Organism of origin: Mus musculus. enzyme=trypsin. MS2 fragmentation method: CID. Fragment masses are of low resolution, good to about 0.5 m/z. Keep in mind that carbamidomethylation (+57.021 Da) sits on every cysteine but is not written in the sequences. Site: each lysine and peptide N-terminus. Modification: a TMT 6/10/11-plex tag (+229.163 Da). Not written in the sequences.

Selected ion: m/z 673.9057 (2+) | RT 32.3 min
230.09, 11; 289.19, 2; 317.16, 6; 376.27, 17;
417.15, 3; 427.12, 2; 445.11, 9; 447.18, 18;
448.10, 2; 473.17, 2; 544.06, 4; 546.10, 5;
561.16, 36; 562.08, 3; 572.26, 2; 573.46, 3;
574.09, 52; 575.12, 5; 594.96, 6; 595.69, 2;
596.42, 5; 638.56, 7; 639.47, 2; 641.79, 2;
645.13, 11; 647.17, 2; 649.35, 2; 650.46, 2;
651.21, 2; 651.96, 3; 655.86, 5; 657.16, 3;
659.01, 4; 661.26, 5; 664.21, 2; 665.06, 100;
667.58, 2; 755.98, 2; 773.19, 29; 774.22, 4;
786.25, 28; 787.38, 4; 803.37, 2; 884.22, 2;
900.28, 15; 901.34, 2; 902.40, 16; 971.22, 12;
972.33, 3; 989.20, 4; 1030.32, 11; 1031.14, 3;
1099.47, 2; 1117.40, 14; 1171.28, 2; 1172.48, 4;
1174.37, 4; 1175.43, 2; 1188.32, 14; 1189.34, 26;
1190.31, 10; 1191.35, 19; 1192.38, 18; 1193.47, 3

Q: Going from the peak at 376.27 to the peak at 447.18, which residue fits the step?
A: The gap comes to 70.91. The residue that fits is alanine (A), residue mass 71.04.

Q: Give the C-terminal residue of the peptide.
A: K, lysine.

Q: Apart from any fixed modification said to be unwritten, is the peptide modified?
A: No, nothing to report.

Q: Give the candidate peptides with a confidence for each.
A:
1) SQEVINAK | near certain

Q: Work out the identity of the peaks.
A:
- 317.16: b1
- 376.27: y1
- 417.15: a2
- 427.12: b2-H2O
- 445.11: b2
- 447.18: y2
- 448.10: y2 13C
- 544.06: y3-NH3
- 546.10: a3
- 561.16: y3
- 562.08: y3 13C
- 574.09: b3
- 575.12: b3 13C
- 657.16: y4-NH3
- 665.06: p-H2O++
- 773.19: y5
- 774.22: y5 13C
- 786.25: b5
- 787.38: b5 13C
- 900.28: b6
- 901.34: b6 13C
- 902.40: y6
- 971.22: b7
- 972.33: b7 13C
- 1030.32: y7
- 1031.14: y7 13C

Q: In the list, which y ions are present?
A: y1, y2, y3, y5, y6 and y7.

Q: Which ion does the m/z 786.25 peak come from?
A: m/z 786.25 is labelled b5, which refers to the first 5 residues (SQEVI), charge 1+.

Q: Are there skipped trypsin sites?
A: No, none.

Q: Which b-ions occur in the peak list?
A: b1, b2, b3, b5, b6 and b7.